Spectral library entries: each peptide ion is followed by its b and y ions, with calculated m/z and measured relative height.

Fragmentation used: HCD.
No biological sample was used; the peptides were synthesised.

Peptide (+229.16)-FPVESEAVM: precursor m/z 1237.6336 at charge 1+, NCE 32
377.239 94 b1
474.291 13 b2
573.360 29 b3
702.402 59 b4
789.434 23 b5
861.402 11 y8
918.477 81 b6
989.514 100 b7
1088.583 52 b8

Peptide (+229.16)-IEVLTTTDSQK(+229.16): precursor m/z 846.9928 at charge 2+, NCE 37
343.254 47 b1
376.276 41 y1
472.297 100 b2
504.334 11 y2
571.365 48 b3
591.366 52 y3
684.449 26 b4
706.393 8 y4
785.497 9 b5
807.441 10 y5
886.545 3 b6
908.489 9 y6
987.592 1 b7
1009.536 13 y7
1102.619 8 b8
1122.620 8 y8
1189.651 1 b9
1221.689 3 y9
1317.710 1 b10
1350.731 4 y10

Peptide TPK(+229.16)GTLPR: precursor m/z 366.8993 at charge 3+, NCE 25
175.119 8 y1
199.108 11 b2
272.172 15 y2
278.686 11 b3++
307.197 6 b4++
357.721 2 b5++
385.256 14 y3
450.795 100 y6++
486.303 10 y4
499.321 45 y7++
543.325 52 y5

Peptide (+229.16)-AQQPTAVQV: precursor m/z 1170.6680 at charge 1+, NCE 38
246.145 4 y2
301.207 52 b1
345.213 1 y3
429.266 100 b2
557.324 92 b3
614.351 4 y6
654.377 6 b4
755.425 30 b5
826.462 33 b6
925.530 12 b7
1053.589 3 b8

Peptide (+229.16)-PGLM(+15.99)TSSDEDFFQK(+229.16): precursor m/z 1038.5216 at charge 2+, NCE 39
327.223 3 b1
376.276 100 y1
384.244 58 b2
497.328 57 b3
504.334 47 y2
644.364 7 b4
651.403 33 y3
798.471 63 y4
913.498 17 y5
1042.541 19 y6
1157.568 8 y7
1244.600 7 y8
1278.572 3 b10
1331.632 14 y9
1432.679 6 y10

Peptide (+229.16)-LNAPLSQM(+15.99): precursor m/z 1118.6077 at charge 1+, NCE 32
166.053 7 y1
294.112 4 y2
343.254 31 b1
381.144 7 y3
457.297 79 b2
494.228 1 y4
528.334 100 b3
591.281 17 y5
625.387 15 b4
662.318 2 y6
738.471 22 b5
825.503 19 b6
953.562 9 b7

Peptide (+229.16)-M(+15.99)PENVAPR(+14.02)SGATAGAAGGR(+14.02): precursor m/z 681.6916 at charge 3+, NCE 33
189.135 8 y1
303.178 2 y3
374.215 2 y4
377.206 35 b1
502.273 5 y6
573.310 5 y7
577.813 9 b8++
578.813 7 y13++
603.301 3 b3
614.331 6 y14++
621.329 2 b9++
649.840 3 b10++
663.865 5 y15++
674.358 7 y8
717.344 6 b4
720.887 18 y16++
735.882 2 b12++
745.395 3 y9
785.408 3 y17++
799.912 3 b14++
802.417 10 y10
816.412 5 b5
833.935 100 y18++
835.430 6 b15++
870.949 5 b16++
887.449 11 b6
889.449 12 y11
899.459 6 b17++
927.970 11 b18++